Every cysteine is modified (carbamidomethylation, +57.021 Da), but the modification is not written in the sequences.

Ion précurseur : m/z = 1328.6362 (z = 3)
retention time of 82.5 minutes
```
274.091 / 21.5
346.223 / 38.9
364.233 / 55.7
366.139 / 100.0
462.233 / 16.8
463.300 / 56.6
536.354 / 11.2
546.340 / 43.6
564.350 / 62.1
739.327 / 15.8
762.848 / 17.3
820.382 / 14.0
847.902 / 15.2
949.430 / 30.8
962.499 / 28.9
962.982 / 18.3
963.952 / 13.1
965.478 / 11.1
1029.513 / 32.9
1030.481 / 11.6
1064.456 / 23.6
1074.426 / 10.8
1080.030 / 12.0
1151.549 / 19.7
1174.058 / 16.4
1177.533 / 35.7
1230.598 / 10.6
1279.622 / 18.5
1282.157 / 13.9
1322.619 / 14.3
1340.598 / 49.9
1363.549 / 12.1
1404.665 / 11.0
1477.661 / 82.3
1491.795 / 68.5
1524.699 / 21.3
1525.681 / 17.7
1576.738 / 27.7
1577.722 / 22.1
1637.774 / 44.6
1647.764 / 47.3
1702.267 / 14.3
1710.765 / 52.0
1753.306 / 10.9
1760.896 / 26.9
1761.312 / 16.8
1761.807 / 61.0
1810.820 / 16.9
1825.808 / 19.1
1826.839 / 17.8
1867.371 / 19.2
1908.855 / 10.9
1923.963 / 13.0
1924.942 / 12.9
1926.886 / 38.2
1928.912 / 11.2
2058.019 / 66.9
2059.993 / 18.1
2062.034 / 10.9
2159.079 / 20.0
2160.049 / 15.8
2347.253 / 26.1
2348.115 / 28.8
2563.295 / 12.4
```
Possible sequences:
1) HLIVTPSGCGEQNMIGMTPTVIAVHYLDETEQWEK (confident, 99%)
Modifications: only the fixed ones
Theoretical neutral mass: 3982.8903 Da
Explained intensity: 69%
Backbone bonds with an ion: 21 of 34
Observed mass: 3982.887 Da
Residues the ladder does not order: H1-L2, P6-C9, G10-E11, N13-M14, P19-I22, T30-Q32, W33-K35
Assigned peaks: b3-H2O = 346.22, b3 = 364.23, y3 = 462.23, b4 = 463.30, a5 = 536.35, b5-H2O = 546.34, b5 = 564.35, y11²⁺ = 739.33, b14²⁺ = 762.85, y6 = 820.38, b16²⁺ = 847.90, y7 = 949.43, b18²⁺ = 963.95, b9 = 965.48, y17²⁺ = 1029.51, y8 = 1064.46, y18²⁺ = 1080.03, b11 = 1151.55, y20²⁺ = 1174.06, y9 = 1177.53, y21²⁺ = 1230.60, b12 = 1279.62, p-H2O³⁺ = 1322.62, y10 = 1340.60, y11 = 1477.66, b14 = 1524.70, y12 = 1576.74, b15 = 1637.77, y13 = 1647.76, y30-NH3²⁺ = 1702.27, y30²⁺ = 1710.77, b32-NH3²⁺ = 1753.31, y31²⁺ = 1761.31, b32²⁺ = 1761.81, y32²⁺ = 1810.82, b17 = 1825.81, y33²⁺ = 1867.37, b18-H2O = 1908.86, b18 = 1926.89, y17 = 2058.02, y18 = 2159.08

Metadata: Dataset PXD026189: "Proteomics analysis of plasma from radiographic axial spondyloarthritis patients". The analysed material came from Homo sapiens. Sample details: material: depleted plasma; treatment: adalimumab; clinical group: axial spondyloarthritis, non-responder. The protease used was trypsin. The experiment used Q Exactive HF as its mass spectrometer.